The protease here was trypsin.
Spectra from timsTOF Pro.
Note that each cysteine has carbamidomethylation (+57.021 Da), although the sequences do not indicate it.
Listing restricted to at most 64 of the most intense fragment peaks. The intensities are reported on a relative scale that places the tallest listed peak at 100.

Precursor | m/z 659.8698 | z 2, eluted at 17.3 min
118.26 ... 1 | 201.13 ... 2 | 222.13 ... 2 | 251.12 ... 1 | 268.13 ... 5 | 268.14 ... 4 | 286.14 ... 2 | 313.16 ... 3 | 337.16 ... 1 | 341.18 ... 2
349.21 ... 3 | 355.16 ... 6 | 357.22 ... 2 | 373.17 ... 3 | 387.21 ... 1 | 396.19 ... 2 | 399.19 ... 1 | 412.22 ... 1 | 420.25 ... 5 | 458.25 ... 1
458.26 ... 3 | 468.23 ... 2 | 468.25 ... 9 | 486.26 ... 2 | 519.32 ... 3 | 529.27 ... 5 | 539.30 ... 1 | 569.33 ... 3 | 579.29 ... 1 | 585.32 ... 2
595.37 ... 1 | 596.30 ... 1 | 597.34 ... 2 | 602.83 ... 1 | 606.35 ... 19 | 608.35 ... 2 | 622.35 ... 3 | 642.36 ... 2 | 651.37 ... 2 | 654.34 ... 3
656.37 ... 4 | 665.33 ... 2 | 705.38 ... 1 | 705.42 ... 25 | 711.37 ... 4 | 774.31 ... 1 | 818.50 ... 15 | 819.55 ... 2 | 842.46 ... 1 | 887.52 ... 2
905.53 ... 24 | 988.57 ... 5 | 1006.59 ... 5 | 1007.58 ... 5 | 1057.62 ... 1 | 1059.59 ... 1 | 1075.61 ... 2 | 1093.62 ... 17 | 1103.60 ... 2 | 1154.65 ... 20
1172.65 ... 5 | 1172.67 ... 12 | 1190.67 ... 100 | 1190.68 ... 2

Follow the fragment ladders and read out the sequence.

The precursor has m/z 659.8698 and charge 2+, which gives a neutral mass of 1317.725 Da.

Beginning at water plus a proton (19.018), read the y ions from the C-terminus:
y(n) 349.21: +330.19 = a gap, not read here
y(n) 420.25: +71.04 = A
y(n) 519.32: +99.07 = V
y(n) 606.35: +87.03 = S
y(n) 705.42: +99.07 = V
y(n) 818.50: +113.08 = L/I
y(n) 905.53: +87.03 = S
y(n) 1006.59: +101.06 = T
y(n) 1093.62: +87.03 = S
y(n) 1190.67: +97.05 = P
Subtracting the last y ion from MH+: 128.06 = maybe Q, or A + G; order not shown

What the steps support is [128.06]PSTSLVSVA[330.19]; they leave the rest open. Leu and Ile weigh the same, so both are written L.

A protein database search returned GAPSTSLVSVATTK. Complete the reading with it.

The gap of 128.06 is GA, calculated 128.059.
The gap of 330.19 is TTK, calculated 330.190.
The peptide's calculated mass is 1317.714 Da.

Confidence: high, 99%
Labelled peaks: 349.21 (y(3)), 420.25 (y(4)), 519.32 (y(5)), 606.35 (y(6)), 705.42 (y(7)), 818.50 (y(8)), 905.53 (y(9)), 1006.59 (y(10)), 1093.62 (y(11)), 1190.67 (y(12)), 887.52 (y(9)-H2O), 988.57 (y(10)-H2O), 1075.61 (y(11)-H2O), 1172.65 (y(12)-H2O), 622.35 (y(13)-H2O++), 396.19 (b(5)-H2O), 596.30 (b(7)-H2O), 373.17 (int(PSTS)), 486.26 (int(PSTSL)), 585.32 (int(PSTSLV))